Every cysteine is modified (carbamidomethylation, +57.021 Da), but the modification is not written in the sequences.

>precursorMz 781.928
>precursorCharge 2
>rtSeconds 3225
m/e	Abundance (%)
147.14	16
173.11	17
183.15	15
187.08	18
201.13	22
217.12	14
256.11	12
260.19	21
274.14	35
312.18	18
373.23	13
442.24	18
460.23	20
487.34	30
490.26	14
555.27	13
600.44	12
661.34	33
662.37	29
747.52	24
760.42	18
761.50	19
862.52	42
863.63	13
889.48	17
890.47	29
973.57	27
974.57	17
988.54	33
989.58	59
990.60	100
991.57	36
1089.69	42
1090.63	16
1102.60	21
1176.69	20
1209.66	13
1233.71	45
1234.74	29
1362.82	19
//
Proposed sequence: LSEGSVQDFLNLLK - almost certain, 99%
Mods: none | Molecular formula: C70H115N17O23 | Calculated monoisotopic mass: 1561.8352 Da | Backbone bonds with an ion: 12 of 13 | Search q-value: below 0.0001 | Species: Nitrosopumilus maritimus | Measured neutral mass: 1561.841 Da
Ion assignments: 147.14 y1 | 260.19 y2 | 373.23 y3 | 487.34 y4 | 600.44 y5 | 747.52 y6 | 862.52 y7 | 990.60 y8 | 1089.69 y9 | 1176.69 y10 | 1233.71 y11 | 1362.82 y12 | 201.13 b2 | 973.57 y8-NH3 | 183.15 b2-H2O | 312.18 b3-H2O | 555.27 b6-H2O | 173.11 a2 | 863.63 y7 M+1 | 974.57 y8-NH3 M+1 | 991.57 y8 M+1 | 1090.63 y9 M+1 | 1234.74 y11 M+1

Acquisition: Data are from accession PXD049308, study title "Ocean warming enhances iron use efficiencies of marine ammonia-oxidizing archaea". Species: Nitrosopumilus maritimus SCM1. The sample: strain: SCM1; material: whole cells; medium: trace metal clean medium with 1 mM ammonia. The peptides come from proteins digested with trypsin. Instrument | Orbitrap Fusion. Fragment m/z values are accurate only to about 0.5.